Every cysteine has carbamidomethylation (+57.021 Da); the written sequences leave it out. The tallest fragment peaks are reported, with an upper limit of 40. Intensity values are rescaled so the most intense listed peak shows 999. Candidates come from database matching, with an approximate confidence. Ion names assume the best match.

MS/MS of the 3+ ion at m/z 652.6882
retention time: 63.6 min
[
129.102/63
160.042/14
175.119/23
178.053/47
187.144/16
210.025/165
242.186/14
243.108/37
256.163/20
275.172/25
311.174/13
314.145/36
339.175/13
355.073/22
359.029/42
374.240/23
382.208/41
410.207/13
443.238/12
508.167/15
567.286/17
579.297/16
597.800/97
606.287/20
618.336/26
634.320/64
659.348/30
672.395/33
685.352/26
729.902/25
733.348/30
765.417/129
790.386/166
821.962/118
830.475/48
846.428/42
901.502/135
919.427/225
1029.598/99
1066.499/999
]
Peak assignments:
mz,ion
275.172,y3 +GAK
374.240,y4 +V
830.475,y9
901.502,y10 +A
1029.598,y11 +K
672.395,y14²⁺ +DAK
729.902,y15²⁺ +D
765.417,y16²⁺ +A
821.962,y17²⁺ +L
243.108,b3 +AGN
314.145,b4 +A
129.102,y1-H2O
410.207,b5-NH3
ID: AGNALADDAKKAANTAVVGAK
Assignment confidence: almost certain, 99%
Other contenders: none
Monoisotopic mass: 1955.0436 Da
Precursor error: -0.4 ppm
Intensity explained: 26%
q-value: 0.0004
Protein: Uncharacterized protein (CHLRE_02g075400v5, A0A2K3E051)
Taxon: Chlamydomonas reinhardtii
Measured neutral mass: 1955.043 Da
Order not fixed by the main ion series: A1-N3, D8-K10, A13-V17, G19-K21

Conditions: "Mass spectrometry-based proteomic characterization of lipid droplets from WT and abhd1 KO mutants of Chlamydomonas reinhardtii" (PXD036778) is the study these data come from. Source species: Chlamydomonas reinhardtii. The sample: material: isolated lipid droplets; treatment: nitrogen starvation; genotype: wild type. Proteolysis was carried out with trypsin. Instrument = Q Exactive HF.